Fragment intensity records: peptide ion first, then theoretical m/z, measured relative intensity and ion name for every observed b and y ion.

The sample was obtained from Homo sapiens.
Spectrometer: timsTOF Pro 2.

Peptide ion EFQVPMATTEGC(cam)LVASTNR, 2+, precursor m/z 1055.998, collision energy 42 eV
{405.177, 999} "b3+"
{477.242, 505} "y4+"
{504.245, 887} "b4+"
{548.279, 517} "y5+"
{601.298, 651} "b5+"
{647.347, 584} "y6+"
{732.339, 595} "b6+"
{760.431, 887} "y7+"
{803.376, 471} "b7+"
{904.423, 618} "b8+"
{977.483, 999} "y9+"
{1106.526, 202} "y10+"
{1134.514, 236} "b10+"
{1308.621, 674} "y12+"
{1607.752, 741} "y15+"

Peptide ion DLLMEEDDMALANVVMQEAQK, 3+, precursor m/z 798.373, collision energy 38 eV
{229.118, 452} "b2+"
{275.171, 265} "y2+"
{342.202, 287} "b3+"
{346.208, 297} "y3+"
{473.243, 392} "b4+"
{475.251, 388} "y4+"
{602.285, 465} "b5+"
{603.310, 333} "y5+"
{615.829, 292} "y11++"
{734.350, 999} "y6+"
{833.419, 351} "y7+"
{846.355, 388} "b7+"
{932.487, 173} "y8+"
{961.382, 228} "b8+"
{1046.530, 379} "y9+"
{1092.422, 100} "b9+"
{1117.567, 228} "y10+"
{1163.459, 315} "b10+"
{1230.651, 233} "y11+"
{1276.544, 160} "b11+"
{1301.688, 119} "y12+"
{1347.581, 310} "b12+"
{1461.624, 274} "b13+"

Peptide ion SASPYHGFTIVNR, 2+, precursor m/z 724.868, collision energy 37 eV
{501.314, 328} "y4+"
{602.362, 500} "y5+"
{749.430, 999} "y6+"
{806.452, 928} "y7+"
{847.373, 585} "b8+"
{943.511, 557} "y8+"
{1061.505, 457} "b10+"
{1106.574, 785} "y9+"

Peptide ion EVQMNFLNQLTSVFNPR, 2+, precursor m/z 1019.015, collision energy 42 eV
{272.172, 472} "y2+"
{357.177, 999} "b3+"
{386.215, 763} "y3+"
{488.217, 472} "b4+"
{533.283, 726} "y4+"
{602.260, 699} "b5+"
{632.352, 454} "y5+"
{719.383, 454} "y6+"
{749.329, 754} "b6+"
{820.431, 191} "y7+"
{862.413, 445} "b7+"
{933.515, 436} "y8+"
{976.456, 427} "b8+"
{1061.574, 481} "y9+"
{1104.514, 100} "b9+"
{1175.617, 309} "y10+"
{1217.598, 518} "b10+"
{1288.701, 681} "y11+"
{1318.646, 191} "b11+"
{1435.769, 82} "y12+"
{1504.746, 472} "b13+"
{1680.853, 327} "y14+"

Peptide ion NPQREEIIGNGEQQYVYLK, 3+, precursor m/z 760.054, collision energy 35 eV
{377.678, 692} "b6++"
{423.260, 378} "y3+"
{434.220, 362} "b7++"
{471.258, 472} "y7++"
{490.762, 802} "b8++"
{519.272, 472} "b9++"
{522.329, 378} "y4+"
{564.290, 779} "y9++"
{604.805, 967} "b11++"
{625.305, 71} "b5+"
{649.822, 645} "y11++"
{685.392, 283} "y5+"
{706.364, 574} "y12++"
{733.355, 527} "b13++"
{754.348, 692} "b6+"
{762.906, 850} "y13++"
{797.384, 511} "b14++"
{813.451, 228} "y6+"
{827.428, 708} "y14++"
{867.432, 999} "b7+"
{928.450, 417} "b16++"
{941.509, 354} "y7+"
{980.516, 582} "b8+"
{1037.537, 637} "b9+"
{1070.552, 409} "y8+"
{1082.555, 511} "y18++"
{1127.573, 370} "y9+"
{1151.580, 354} "b10+"
{1241.616, 299} "y10+"
{1298.638, 205} "y11+"

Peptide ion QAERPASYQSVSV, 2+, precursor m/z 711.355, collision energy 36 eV
{205.118, 999} "y2+"
{485.247, 467} "b4+"
{653.337, 418} "b6+"
{682.341, 672} "y6+"
{740.369, 688} "b7+"
{903.432, 188} "b8+"
{937.463, 524} "y9+"
{1031.490, 516} "b9+"
{1093.564, 270} "y10+"
{1118.522, 164} "b10+"
{1217.591, 164} "b11+"

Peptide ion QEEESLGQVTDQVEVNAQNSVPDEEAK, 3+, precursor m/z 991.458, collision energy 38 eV
{476.235, 427} "y4+"
{558.762, 342} "y10++"
{603.226, 381} "b5+"
{651.302, 447} "y12++"
{688.315, 999} "y6+"
{716.310, 315} "b6+"
{765.358, 717} "y14++"
{773.331, 348} "b7+"
{787.383, 230} "y7+"
{901.390, 579} "b8+"
{986.958, 545} "y18++"
{988.458, 59} "y9+"
{1000.458, 342} "b9+"
{1101.506, 309} "b10+"
{1116.517, 335} "y10+"
{1187.554, 329} "y11+"
{1216.533, 151} "b11+"
{1301.597, 243} "y12+"
{1400.665, 335} "y13+"
{1529.708, 427} "y14+"
{1572.702, 204} "b14+"

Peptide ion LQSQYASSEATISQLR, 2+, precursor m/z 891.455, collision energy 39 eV
{242.150, 376} "b2+"
{329.182, 288} "b3+"
{416.262, 359} "y3+"
{457.241, 323} "b4+"
{503.294, 999} "y4+"
{616.378, 235} "y5+"
{620.304, 212} "b5+"
{691.341, 217} "b6+"
{717.425, 53} "y6+"
{778.373, 500} "b7+"
{788.462, 400} "y7+"
{917.505, 323} "y8+"
{994.448, 135} "b9+"
{1004.537, 441} "y9+"
{1065.485, 135} "b10+"
{1091.569, 558} "y10+"
{1162.606, 429} "y11+"
{1166.532, 141} "b11+"
{1279.616, 300} "b12+"
{1325.670, 264} "y12+"
{1540.760, 59} "y14+"

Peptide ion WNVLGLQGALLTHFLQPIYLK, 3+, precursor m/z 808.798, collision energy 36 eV
{301.130, 999} "b2+"
{400.198, 274} "b3+"
{513.282, 619} "b4+"
{579.837, 262} "y9++"
{633.397, 345} "y5+"
{761.456, 619} "y6+"
{807.474, 892} "y14++"
{811.446, 380} "b7+"
{871.504, 701} "y15++"
{956.556, 559} "y17++"
{1001.567, 380} "b18++"
{1013.098, 749} "y18++"
{1021.608, 666} "y8+"
{1062.633, 500} "y19++"
{1119.654, 714} "y20++"

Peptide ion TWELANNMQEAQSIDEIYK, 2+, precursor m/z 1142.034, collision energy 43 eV
{288.134, 471} "b2+"
{310.176, 879} "y2+"
{417.177, 807} "b3+"
{423.260, 999} "y3+"
{530.261, 344} "b4+"
{552.303, 392} "y4+"
{601.298, 879} "b5+"
{667.330, 807} "y5+"
{715.341, 663} "b6+"
{780.414, 503} "y6+"
{829.384, 431} "b7+"
{867.446, 751} "y7+"
{960.424, 232} "b8+"
{995.504, 791} "y8+"
{1066.542, 440} "y9+"
{1088.483, 503} "b9+"
{1195.584, 280} "y10+"
{1217.526, 503} "b10+"
{1288.563, 551} "b11+"
{1323.643, 312} "y11+"
{1416.621, 416} "b12+"
{1454.683, 80} "y12+"
{1503.653, 200} "b13+"
{1568.726, 224} "y13+"
{1616.737, 200} "b14+"
{1682.769, 256} "y14+"

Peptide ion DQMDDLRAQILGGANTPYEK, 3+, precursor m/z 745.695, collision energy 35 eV
{244.093, 550} "b2+"
{276.155, 852} "y2+"
{375.133, 458} "b3+"
{490.160, 440} "b4+"
{525.267, 742} "y10++"
{536.271, 733} "y4+"
{537.238, 733} "b9++"
{593.780, 999} "b10++"
{605.187, 440} "b5+"
{637.319, 568} "y5+"
{751.362, 348} "y6+"
{815.949, 605} "y15++"
{822.399, 312} "y7+"
{874.372, 82} "b7+"
{879.421, 605} "y8+"
{930.976, 816} "y17++"
{936.442, 385} "y9+"
{996.496, 843} "y18++"
{1049.526, 596} "y10+"
{1060.526, 431} "y19++"
{1073.468, 541} "b9+"
{1186.552, 586} "b10+"
{1290.669, 431} "y12+"
{1299.636, 358} "b11+"